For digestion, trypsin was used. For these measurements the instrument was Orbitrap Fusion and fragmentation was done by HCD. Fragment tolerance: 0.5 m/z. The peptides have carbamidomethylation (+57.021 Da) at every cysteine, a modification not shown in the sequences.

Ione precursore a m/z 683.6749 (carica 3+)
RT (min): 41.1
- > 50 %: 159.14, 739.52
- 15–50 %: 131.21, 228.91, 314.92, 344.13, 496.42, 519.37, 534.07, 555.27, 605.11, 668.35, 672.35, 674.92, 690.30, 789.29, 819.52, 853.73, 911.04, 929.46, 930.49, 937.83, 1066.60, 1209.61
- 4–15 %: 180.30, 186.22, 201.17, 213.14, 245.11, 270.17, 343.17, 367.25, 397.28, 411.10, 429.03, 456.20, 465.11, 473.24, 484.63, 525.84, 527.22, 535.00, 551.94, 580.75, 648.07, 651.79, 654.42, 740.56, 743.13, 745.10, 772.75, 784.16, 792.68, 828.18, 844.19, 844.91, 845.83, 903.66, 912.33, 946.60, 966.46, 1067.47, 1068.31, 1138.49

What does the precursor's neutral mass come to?
Applying (m/z − 1.00728) × 3 yields 2048.003 Da.

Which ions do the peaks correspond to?
y_7 (672.35) | y_10 (929.46) | y_11 (1066.60) | y_11(2+) (534.07) | y_13(2+) (605.11) | y_15(2+) (690.30) | y_16(2+) (739.52) | y_17(2+) (789.29) | y_18(2+) (853.73) | b_2 (159.14) | b_4 (344.13) | b_5 (473.24) | b_21(2+) (937.83) | b_5-NH3 (456.20) | b_6-NH3 (555.27) | b_12-H2O(2+) (551.94) | y_11 iso1 (1067.47)

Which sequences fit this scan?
{"SAANEVVAVAAHGEAPAQSGGR": 0.99}